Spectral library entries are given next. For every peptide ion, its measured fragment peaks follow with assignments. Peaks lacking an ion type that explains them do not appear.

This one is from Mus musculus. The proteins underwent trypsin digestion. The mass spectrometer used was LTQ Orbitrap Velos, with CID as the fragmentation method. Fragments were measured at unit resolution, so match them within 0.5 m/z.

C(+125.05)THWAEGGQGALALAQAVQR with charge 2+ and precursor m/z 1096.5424
402.3 6 y3+
467.2 28 b3+
473.4 14 y4+
601.3 19 y5+
625.3 25 a4+
653.3 40 b4+
672.4 51 y6+
673.4 10 y6+ 13C
724.3 45 b5+
725.3 10 b5+ 13C
785.4 42 y7+
786.4 7 y7+ 13C
853.3 64 b6+
854.3 16 b6+ 13C
856.5 57 y8+
857.5 13 y8+ 13C
910.3 16 b7+
932.1 14 y18++
967.4 12 b8+
969.5 35 y9+
970.5 10 y9+ 13C
1040.6 18 y10+
1067.4 6 a9+
1087.7 18 p-H2O++
1152.4 13 b10+
1195.5 5 a11+
1206.5 9 b11-NH3+
1207.5 5 b11-NH3+ 13C
1223.4 34 b11+
1224.5 10 b11+ 13C
1225.6 20 y12+
1282.6 24 y13+
1283.7 8 y13+ 13C
1322.6 7 y14-NH3+
1336.5 42 b12+
1337.4 15 b12+ 13C
1339.7 100 y14+
1340.7 33 y14+ 13C
1407.5 41 b13+
1408.5 9 b13+ 13C
1450.7 8 y15-H2O+
1468.7 57 y15+
1469.7 18 y15+ 13C
1520.6 47 b14+
1521.7 16 b14+ 13C
1539.8 80 y16+
1540.8 22 y16+ 13C
1591.6 24 b15+
1592.6 5 b15+ 13C
1719.7 17 b16+
1725.8 27 y17+
1726.8 10 y17+ 13C
1790.6 9 b17+
Confidence in the match: 0.99

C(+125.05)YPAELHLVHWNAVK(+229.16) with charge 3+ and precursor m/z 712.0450
364.1 19 a2+
376.3 19 y1+
392.1 9 b2+
475.4 22 y2+
476.4 2 y2+ 13C
489.2 5 b3+
492.3 19 y6++ or b11+++
528.4 3 y3-H2O+
546.4 24 y3+
547.3 5 y3+ 13C
560.3 5 b4+
581.7 45 y13+++
598.4 19 y8++
644.9 20 b10++
660.4 26 y4+
667.0 37 y9++
689.3 7 b5+
723.6 24 y10++
737.9 7 b11++
788.0 16 y11++
795.0 36 b12++
823.6 12 y12++
830.4 32 b13++
846.5 17 y5+
847.4 3 y5+ 13C
863.2 13 y13-H2O++
872.1 100 y13++
880.0 11 b14++
939.3 9 b7+
940.5 2 b7+ 13C
1052.4 6 b8+
1082.6 3 y7+
1083.5 3 y7+ 13C
1151.5 14 b9+
1152.5 5 b9+ 13C
1288.6 9 b10+
Confidence in the match: 0.99